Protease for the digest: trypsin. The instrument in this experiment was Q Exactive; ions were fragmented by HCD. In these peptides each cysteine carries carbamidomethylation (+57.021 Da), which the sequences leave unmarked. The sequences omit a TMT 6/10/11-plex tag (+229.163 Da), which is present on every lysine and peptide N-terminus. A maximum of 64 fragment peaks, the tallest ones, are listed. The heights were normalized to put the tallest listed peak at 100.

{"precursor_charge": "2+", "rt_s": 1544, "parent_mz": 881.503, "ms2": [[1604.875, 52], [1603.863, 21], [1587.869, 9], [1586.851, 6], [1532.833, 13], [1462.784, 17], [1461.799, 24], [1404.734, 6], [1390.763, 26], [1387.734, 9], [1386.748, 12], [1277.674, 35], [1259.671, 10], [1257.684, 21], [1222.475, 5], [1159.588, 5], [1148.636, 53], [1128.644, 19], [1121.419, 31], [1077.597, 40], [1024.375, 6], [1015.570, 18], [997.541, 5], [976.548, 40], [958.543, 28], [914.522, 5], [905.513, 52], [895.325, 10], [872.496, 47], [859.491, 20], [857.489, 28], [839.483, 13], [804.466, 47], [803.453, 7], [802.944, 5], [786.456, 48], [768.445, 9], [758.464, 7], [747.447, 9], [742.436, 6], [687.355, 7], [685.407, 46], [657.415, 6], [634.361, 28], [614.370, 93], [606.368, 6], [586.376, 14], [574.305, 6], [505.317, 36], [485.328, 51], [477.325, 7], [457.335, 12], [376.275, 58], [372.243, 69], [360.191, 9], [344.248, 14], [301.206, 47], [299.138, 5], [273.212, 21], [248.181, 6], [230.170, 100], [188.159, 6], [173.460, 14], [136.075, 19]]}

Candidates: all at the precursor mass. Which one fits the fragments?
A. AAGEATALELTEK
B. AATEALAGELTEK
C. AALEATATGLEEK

(C)
Per candidate, the matched b and y ions number 10 for A, 14 for B and 23 for C.

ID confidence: very strong, 99%
Ion assignments:
| m/z | ion |
|---|---|
| 230.170 | whole tag |
| 273.212 | a1 |
| 301.206 | b1 |
| 344.248 | a2 |
| 372.243 | b2 |
| 376.275 | y1 |
| 457.335 | a3 |
| 485.328 | b3 |
| 505.317 | y2 |
| 586.376 | a4 |
| 614.370 | b4 |
| 634.361 | y3 |
| 657.415 | a5 |
| 685.407 | b5 |
| 747.447 | y4 |
| 758.464 | a6 |
| 768.445 | b6-H2O |
| 786.456 | b6 |
| 804.466 | y5 |
| 839.483 | b7-H2O |
| 857.489 | b7 |
| 872.496 | p-H2O 2+ |
| 905.513 | y6 |
| 958.543 | b8 |
| 976.548 | y7 |
| 997.541 | b9-H2O |
| 1015.570 | b9 |
| 1077.597 | y8 |
| 1128.644 | b10 |
| 1148.636 | y9 |
| 1257.684 | b11 |
| 1259.671 | y10-H2O |
| 1277.674 | y10 |
| 1390.763 | y11 |
| 1461.799 | y12 |